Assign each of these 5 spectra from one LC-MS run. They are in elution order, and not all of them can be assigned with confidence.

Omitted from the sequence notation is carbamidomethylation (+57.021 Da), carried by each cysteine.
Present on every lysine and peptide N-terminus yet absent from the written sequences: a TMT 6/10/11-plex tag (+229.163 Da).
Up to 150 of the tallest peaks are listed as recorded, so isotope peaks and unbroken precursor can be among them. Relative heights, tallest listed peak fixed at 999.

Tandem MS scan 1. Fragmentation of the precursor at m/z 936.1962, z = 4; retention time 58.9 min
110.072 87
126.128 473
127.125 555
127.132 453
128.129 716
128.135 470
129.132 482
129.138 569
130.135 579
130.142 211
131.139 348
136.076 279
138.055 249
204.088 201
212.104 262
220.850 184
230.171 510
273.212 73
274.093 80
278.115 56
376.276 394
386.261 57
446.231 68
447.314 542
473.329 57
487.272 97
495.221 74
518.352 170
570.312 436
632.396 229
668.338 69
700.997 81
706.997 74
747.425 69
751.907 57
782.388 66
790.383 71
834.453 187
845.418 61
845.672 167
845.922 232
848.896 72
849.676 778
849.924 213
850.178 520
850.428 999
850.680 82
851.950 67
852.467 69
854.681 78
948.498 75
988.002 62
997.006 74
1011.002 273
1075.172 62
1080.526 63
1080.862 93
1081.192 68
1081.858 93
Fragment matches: 110.072: H immonium, 126.128: reporter ion, 127.125: reporter ion, 127.132: reporter ion, 128.129: reporter ion, 128.135: reporter ion, 129.132: reporter ion, 129.138: reporter ion, 130.135: reporter ion, 130.142: reporter ion, 131.139: reporter ion, 136.076: Y immonium, 230.171: intact tag, 376.276: y1, 447.314: y2, 487.272: b2, 518.352: y3, 570.312: b3-H3PO4, 632.396: y4, 706.997: b15(3+), 747.425: y5, 751.907: b9-H3PO4(2+), 782.388: b5-H3PO4, 834.453: y6, 948.498: y7, 1011.002: b15-H3PO4(2+)
ID: QET(+79.97)PDHPKEGASSSEPNVSDYNSDNAAK (confidence 90%)

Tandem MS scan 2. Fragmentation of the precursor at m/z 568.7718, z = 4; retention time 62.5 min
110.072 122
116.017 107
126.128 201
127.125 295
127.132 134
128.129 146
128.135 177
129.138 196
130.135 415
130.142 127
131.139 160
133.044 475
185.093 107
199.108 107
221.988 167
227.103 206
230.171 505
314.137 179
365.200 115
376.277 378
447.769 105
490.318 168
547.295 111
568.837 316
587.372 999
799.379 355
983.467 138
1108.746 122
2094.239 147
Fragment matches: 126.128: reporter ion, 127.125: reporter ion, 127.132: reporter ion, 128.129: reporter ion, 128.135: reporter ion, 129.138: reporter ion, 130.135: reporter ion, 130.142: reporter ion, 131.139: reporter ion, 133.044: C(cam) immonium, 230.171: intact tag, 314.137: int(SPE), 376.277: y1, 490.318: y2, 547.295: b3, 587.372: y3
ID: SETS(+79.97)SNPSSPEICPNK (confidence 25%); SETSSNPSS(+79.97)PEICPNK (confidence 25%); SETSS(+79.97)NPSSPEICPNK (confidence 25%); SETSSNPS(+79.97)SPEICPNK (confidence 5%)
These differ only in where the modification sits.

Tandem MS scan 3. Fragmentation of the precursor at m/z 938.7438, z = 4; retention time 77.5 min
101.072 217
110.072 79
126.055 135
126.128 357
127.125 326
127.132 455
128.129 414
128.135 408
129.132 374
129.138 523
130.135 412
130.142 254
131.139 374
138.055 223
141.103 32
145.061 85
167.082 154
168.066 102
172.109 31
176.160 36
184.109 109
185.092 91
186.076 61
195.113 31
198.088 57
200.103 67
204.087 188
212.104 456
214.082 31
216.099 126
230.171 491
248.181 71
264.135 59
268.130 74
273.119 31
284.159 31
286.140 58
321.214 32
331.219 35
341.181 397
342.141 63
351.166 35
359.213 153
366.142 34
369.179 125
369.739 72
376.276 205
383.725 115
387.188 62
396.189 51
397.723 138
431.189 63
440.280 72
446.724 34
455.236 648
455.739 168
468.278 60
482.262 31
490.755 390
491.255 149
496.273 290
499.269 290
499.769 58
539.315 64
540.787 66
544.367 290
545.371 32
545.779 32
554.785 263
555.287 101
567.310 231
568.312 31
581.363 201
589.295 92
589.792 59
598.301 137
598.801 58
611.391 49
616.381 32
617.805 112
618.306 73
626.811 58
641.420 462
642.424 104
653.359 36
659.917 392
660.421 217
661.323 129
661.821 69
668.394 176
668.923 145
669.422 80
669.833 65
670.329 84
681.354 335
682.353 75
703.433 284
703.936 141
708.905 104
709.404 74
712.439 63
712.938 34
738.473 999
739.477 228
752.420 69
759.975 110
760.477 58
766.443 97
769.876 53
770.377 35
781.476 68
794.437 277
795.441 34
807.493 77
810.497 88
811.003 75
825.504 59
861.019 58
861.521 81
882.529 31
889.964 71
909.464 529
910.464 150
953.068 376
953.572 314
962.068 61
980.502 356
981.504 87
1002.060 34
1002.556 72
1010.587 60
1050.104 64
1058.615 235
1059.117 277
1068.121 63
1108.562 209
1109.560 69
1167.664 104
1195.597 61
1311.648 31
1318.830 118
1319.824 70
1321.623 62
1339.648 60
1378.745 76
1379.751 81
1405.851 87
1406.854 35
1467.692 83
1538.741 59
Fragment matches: 101.072: Q immonium, 110.072: H immonium, 126.128: reporter ion, 127.125: reporter ion, 127.132: reporter ion, 128.129: reporter ion, 128.135: reporter ion, 129.132: reporter ion, 129.138: reporter ion, 130.135: reporter ion, 130.142: reporter ion, 131.139: reporter ion, 145.061: int(SG), 167.082: int(PS-H2O), 172.109: int(AQ-CO), 184.109: int(PN-CO), 185.092: int(PS), 195.113: int(PP), 198.088: int(QS-H2O), 200.103: int(AQ), 212.104: int(PN), 216.099: int(QS), 230.171: intact tag, 268.130: int(PST-H2O), 273.119: int(QSG), 284.159: b3(2+), 286.140: int(PST), 321.214: y4(2+), 331.219: a1, 341.181: b4(2+), 359.213: b1, 369.739: y5(2+), 376.276: y1, 387.188: int(PSTT), 396.189: int(PNPS), 397.723: b5(2+), 446.724: b6-NH3(2+), 455.236: b6(2+), 455.739: b6(2+) iso1, 468.278: a2, 490.755: b7(2+), 491.255: b7(2+) iso1, 496.273: b2, 539.315: a3, 544.367: y3, 545.371: y3 iso1, 545.779: b8-H2O(2+), 554.785: b8(2+), 555.287: b8(2+) iso1, 567.310: b3, 568.312: b3 iso1, 589.295: b9-H2O(2+), 589.792: b9-H2O(2+) iso1, 598.301: b9(2+), 598.801: b9(2+) iso1, 611.391: y8-H3PO4(2+), 617.805: b10-H2O(2+), 618.306: b10-H2O(2+) iso1, 626.811: b10(2+), 641.420: y4, 642.424: y4 iso1, 653.359: a4, 659.917: y9-H3PO4(2+), 660.421: y9-H3PO4(2+) iso1, 661.323: b11-H2O(2+), 661.821: b11-H2O(2+) iso1, 670.329: b11(2+), 681.354: b4, 682.353: b4 iso1, 703.433: y10-H3PO4(2+), 703.936: y10-H3PO4(2+) iso1, 708.905: y9(2+), 709.404: y9(2+) iso1, 738.473: y5, 739.477: y5 iso1, 752.420: y10(2+), 759.975: y11-H3PO4(2+), 760.477: y11-H3PO4(2+) iso1, 766.443: a5, 769.876: b13(2+), 770.377: b13(2+) iso1, 794.437: b5, 795.441: b5 iso1, 807.493: y6-H3PO4, 810.497: y12-H3PO4(2+), 811.003: y12-H3PO4(2+) iso1, 861.019: y13-H3PO4(2+), 861.521: y13-H3PO4(2+) iso1, 909.464: b6, 910.464: b6 iso1, 953.068: y15-H3PO4(2+), 953.572: y15-H3PO4(2+) iso1, 980.502: b7, 981.504: b7 iso1, 1002.060: y15(2+), 1002.556: y15(2+) iso1, 1058.615: y17-H3PO4(2+), 1059.117: y17-H3PO4(2+) iso1, 1108.562: b8, 1109.560: b8 iso1, 1195.597: b9, 1311.648: a11, 1318.830: y9-H3PO4, 1319.824: y9-H3PO4 iso1, 1339.648: b11, 1405.851: y10-H3PO4, 1406.854: y10-H3PO4 iso1, 1538.741: b13
ID: EHANIDAQSGSQAPNPSTTISPGKS(+79.97)PPPAK (confidence 95%)

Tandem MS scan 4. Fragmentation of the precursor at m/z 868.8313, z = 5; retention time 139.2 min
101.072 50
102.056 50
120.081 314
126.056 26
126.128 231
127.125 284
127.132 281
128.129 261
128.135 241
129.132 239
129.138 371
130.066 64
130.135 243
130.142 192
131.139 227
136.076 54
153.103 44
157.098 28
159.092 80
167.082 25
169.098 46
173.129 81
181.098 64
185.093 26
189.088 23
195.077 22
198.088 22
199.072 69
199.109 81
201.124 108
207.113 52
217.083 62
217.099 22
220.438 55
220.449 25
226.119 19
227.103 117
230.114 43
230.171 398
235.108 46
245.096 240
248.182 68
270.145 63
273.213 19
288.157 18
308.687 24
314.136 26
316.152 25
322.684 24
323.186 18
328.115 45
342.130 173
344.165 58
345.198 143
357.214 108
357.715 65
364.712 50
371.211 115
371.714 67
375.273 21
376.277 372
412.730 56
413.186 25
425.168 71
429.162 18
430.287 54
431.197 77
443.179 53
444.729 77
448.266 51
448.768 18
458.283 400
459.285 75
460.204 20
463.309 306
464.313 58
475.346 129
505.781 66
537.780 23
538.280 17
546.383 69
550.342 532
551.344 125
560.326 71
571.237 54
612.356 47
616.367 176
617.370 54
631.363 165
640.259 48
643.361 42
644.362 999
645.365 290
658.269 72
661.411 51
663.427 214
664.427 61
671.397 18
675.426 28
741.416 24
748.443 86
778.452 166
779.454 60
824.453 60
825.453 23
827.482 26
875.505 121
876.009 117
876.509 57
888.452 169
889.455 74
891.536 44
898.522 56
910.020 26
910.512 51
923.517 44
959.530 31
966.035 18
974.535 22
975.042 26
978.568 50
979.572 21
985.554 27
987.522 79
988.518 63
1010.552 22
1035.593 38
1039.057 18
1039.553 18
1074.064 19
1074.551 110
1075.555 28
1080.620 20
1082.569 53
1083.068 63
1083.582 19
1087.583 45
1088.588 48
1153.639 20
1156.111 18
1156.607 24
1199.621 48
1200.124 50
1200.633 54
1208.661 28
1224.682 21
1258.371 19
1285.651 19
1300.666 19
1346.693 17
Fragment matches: 101.072: Q immonium, 102.056: E immonium, 120.081: F immonium, 126.128: reporter ion, 127.125: reporter ion, 127.132: reporter ion, 128.129: reporter ion, 128.135: reporter ion, 129.132: reporter ion, 129.138: reporter ion, 130.135: reporter ion, 130.142: reporter ion, 131.139: reporter ion, 157.098: int(SP-CO), 159.092: W immonium, 167.082: int(SP-H2O), 173.129: int(SL-CO), 185.093: int(SP), 189.088: int(TS), 199.072: int(DT-H2O), 199.109: int(PE-CO), 201.124: int(SL), 207.113: int(SF-CO), 217.083: int(DT), 217.099: int(SF-H2O), 227.103: int(PE), 230.114: int(TQ), 230.171: intact tag, 235.108: int(SF), 245.096: int(PM(+15.99)), 270.145: int(SLS-H2O), 288.157: int(SLS), 314.136: int(SPE), 316.152: int(SLD), 342.130: int(PED), 344.165: int(PM(+15.99)V), 345.198: b1, 376.277: y1, 429.162: int(SPED), 430.287: a2, 431.197: int(PM(+15.99)VS), 443.179: int(PEDT), 458.283: b2, 459.285: b2 iso1, 463.309: y2, 464.313: y2 iso1, 550.342: y3, 551.344: y3 iso1, 571.237: int(PEDTQ), 616.367: a3, 617.370: a3 iso1, 644.362: b3, 645.365: b3 iso1, 658.269: int(PEDTQS), 663.427: y4, 664.427: y4 iso1, 671.397: int(PSKE), 741.416: b4, 778.452: y5, 779.454: y5 iso1, 824.453: b5-CH4SO, 825.453: b5-CH4SO iso1, 875.505: y12(2+), 876.009: y12(2+) iso1, 876.509: y12(2+) iso2, 888.452: b5, 889.455: b5 iso1, 891.536: y6, 910.020: y13-H3PO4(2+), 923.517: b6-CH4SO, 959.530: a6, 974.535: y14-H3PO4(2+), 975.042: y14-H3PO4(2+) iso1, 978.568: y7, 979.572: y7 iso1, 987.522: b6, 988.518: b6 iso1, 1010.552: b7-CH4SO, 1039.057: y15-H3PO4(2+), 1039.553: y15-H3PO4(2+) iso1, 1074.551: b7, 1075.555: b7 iso1, 1082.569: y16-H3PO4(2+), 1083.068: y16-H3PO4(2+) iso1, 1156.111: y17-H3PO4(2+), 1156.607: y17-H3PO4(2+) iso1, 1199.621: y18-H3PO4(2+), 1200.124: y18-H3PO4(2+) iso1, 1200.633: y18-H3PO4(2+) iso2, 1208.661: y9
ID: DLWPM(+15.99)VSPEDTQSLSFSEES(+79.97)PSKETSLDISSK (confidence 95%)

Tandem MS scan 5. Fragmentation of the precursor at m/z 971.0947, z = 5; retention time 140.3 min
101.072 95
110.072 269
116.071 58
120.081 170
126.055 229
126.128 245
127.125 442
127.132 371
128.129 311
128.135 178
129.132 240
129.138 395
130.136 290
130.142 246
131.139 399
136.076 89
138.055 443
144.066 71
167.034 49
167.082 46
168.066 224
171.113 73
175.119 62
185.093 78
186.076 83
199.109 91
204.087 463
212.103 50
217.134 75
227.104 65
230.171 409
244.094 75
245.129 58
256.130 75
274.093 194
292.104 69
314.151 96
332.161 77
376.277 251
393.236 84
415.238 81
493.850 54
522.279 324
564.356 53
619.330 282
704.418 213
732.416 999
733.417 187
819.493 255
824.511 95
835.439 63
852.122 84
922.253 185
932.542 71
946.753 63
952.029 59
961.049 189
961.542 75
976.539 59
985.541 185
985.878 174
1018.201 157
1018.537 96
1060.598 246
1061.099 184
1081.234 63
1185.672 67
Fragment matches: 101.072: Q immonium, 110.072: H immonium, 120.081: F immonium, 126.128: reporter ion, 127.125: reporter ion, 127.132: reporter ion, 128.129: reporter ion, 128.135: reporter ion, 129.132: reporter ion, 129.138: reporter ion, 130.136: reporter ion, 130.142: reporter ion, 131.139: reporter ion, 136.076: Y immonium, 171.113: int(GI), 199.109: int(TP), 212.103: int(PN), 217.134: int(PF-CO), 227.104: int(EP), 230.171: intact tag, 244.094: int(NE), 245.129: int(PF), 256.130: int(PTG), 314.151: int(PFS-H2O), 332.161: int(PFS), 376.277: y1, 393.236: b1, 493.850: y4(2+), 522.279: b2, 619.330: b3, 704.418: a4, 732.416: b4, 733.417: b4 iso1, 819.493: y10-H3PO4(2+), 932.542: y12-H3PO4(2+), 961.049: y13-H3PO4(2+), 961.542: y13-H3PO4(2+) iso1, 976.539: b6, 1018.201: y23(3+), 1018.537: y23(3+) iso1, 1060.598: y15-H3PO4(2+), 1061.099: y15-H3PO4(2+) iso1, 1185.672: y17-H3PO4(2+)
ID: YEPIPFSASM(+15.99)NESTPTGITDHIAQGPEPNLEES(+79.97)PKRK (confidence 90%)

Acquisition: The sample was sourced from Mus musculus. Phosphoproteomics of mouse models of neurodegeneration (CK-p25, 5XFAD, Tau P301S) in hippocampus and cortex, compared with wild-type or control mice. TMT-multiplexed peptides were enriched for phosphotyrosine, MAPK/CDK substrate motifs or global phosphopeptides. Conditions of this sample: method: TMT labelled, phosphopeptide enrichment, LC-MS/MS. The sample was digested using trypsin. Tandem mass spectra were obtained by HCD.